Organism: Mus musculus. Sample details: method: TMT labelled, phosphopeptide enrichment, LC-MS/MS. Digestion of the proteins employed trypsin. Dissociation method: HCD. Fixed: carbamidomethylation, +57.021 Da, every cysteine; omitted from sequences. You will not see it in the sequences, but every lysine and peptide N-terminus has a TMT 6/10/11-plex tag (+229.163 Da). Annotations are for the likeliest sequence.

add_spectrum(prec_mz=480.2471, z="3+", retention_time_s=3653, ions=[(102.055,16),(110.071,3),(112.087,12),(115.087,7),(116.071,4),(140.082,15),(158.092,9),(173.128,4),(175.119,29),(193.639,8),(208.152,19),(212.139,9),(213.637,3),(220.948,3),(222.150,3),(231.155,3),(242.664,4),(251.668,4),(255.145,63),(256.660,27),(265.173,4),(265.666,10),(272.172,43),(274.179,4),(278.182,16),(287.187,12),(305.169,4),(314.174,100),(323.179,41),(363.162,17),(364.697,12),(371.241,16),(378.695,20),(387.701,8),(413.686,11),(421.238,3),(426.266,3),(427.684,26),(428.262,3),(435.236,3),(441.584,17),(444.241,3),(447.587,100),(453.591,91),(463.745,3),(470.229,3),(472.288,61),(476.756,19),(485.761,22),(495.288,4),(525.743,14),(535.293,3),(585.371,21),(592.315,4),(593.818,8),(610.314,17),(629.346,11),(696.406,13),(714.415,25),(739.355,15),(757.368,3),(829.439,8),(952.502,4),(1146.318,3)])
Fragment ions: 175.119 [y1 +R], 272.172 [y2 +P], 371.241 [y3 +V], 472.288 [y4 +T], 585.371 [y5 +L], 714.415 [y6 +E], 829.439 [y7 +D], 193.639 [b1++ +R], 222.150 [b2++ +G], 363.162 [b4++ +S(ph)D], 427.684 [b5++ +E], 158.092 [y1-NH3], 255.145 [y2-NH3], 696.406 [y6-H2O], 426.266 [b2-NH3], 213.637 [b2-NH3++], 256.660 [b3-H3PO4++], 314.174 [b4-H3PO4++], 378.695 [b5-H3PO4++], 435.236 [b6-H3PO4++], 485.761 [b7-H3PO4++], 525.743 [b7-H2O++], 535.293 [b8-H3PO4++], 447.587 [parent-H3PO4+++], 102.055 [imm(E)], 112.087 [imm(R-NH3)]
ID: RGS(ph)DELTVPR
Reliability: confident
Lower-ranked matches: -
PTMs: phosphorylation on S3
Molecular formula: C54[13C]4H101N17[15N]O22P
Error: +1.0 ppm
Intensity explained: 62%
Bond coverage: 9 of 9
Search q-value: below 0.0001
Protein: SRC kinase signaling inhibitor 1 (Srcin1, Q9QWI6)
Stretches of unproven order: none